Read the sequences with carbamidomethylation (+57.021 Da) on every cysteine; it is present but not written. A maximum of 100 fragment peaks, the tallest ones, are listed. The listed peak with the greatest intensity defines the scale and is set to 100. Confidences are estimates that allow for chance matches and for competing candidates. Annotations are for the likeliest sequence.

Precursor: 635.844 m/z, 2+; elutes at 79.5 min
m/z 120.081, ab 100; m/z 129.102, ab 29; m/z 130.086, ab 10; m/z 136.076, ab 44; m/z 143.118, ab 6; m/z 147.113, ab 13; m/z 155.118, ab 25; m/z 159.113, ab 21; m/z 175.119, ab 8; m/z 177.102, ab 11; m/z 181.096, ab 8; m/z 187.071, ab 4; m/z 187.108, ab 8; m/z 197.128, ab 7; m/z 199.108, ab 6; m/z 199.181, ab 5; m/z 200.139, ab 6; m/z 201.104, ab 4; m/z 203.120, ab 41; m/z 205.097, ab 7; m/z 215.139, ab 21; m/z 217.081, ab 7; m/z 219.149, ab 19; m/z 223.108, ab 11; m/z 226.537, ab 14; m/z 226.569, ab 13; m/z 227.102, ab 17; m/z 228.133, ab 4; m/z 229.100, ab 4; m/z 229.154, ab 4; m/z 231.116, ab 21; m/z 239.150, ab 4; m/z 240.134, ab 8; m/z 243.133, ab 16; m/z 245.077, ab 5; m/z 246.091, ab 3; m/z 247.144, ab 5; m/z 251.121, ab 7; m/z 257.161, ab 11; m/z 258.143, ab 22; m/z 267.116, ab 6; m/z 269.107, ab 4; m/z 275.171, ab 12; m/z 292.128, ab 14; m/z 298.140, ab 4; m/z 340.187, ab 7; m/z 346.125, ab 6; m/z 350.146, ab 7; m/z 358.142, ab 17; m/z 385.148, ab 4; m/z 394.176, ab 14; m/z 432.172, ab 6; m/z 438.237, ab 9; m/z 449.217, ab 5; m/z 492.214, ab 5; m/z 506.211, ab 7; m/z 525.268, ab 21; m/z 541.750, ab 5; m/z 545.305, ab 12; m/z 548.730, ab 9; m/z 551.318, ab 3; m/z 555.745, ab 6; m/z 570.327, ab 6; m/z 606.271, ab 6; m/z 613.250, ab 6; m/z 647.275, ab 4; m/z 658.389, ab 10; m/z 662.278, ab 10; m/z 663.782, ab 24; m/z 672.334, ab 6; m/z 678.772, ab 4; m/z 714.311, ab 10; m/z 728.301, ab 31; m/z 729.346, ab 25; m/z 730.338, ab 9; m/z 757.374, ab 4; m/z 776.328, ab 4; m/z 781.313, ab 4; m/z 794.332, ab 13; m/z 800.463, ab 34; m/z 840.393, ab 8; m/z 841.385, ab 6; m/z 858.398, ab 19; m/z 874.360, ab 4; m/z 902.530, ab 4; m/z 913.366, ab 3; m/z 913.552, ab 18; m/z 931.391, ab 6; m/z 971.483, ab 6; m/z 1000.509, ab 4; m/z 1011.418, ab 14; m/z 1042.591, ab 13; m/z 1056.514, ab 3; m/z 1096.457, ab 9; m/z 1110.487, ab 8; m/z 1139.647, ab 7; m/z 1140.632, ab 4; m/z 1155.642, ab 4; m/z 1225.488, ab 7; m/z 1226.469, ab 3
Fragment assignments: 175.119 is y1, 201.104 is a2, 229.100 is b2, 358.142 is b3, 545.305 is y5, 570.327 is y11^2+, 658.389 is y6, 800.463 is y8, 913.552 is y9, 1042.591 is y10, 1139.647 is y11
Candidates, best first:
* MPEIAALGALER - fairly confident, 85%
Modifications: none
Formula: C55H95N15O17S
Monoisotopic mass: 1269.6751 Da
Source protein: D-Lysine 5,6-aminomutase alpha subunit (Ferpe_0545, H9UAZ0)
Organism: Fervidobacterium pennivorans
Peptide ends: one end was not made by the enzyme
Stretches of unproven order: G8-E11

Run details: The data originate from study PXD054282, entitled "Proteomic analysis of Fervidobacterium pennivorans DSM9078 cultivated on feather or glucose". This one is from Fervidobacterium pennivorans DSM 9078. Sample details: strain: DSM 9078; genome: CP003260. The peptides result from digestion with trypsin. The instrument used was Orbitrap Exploris 480.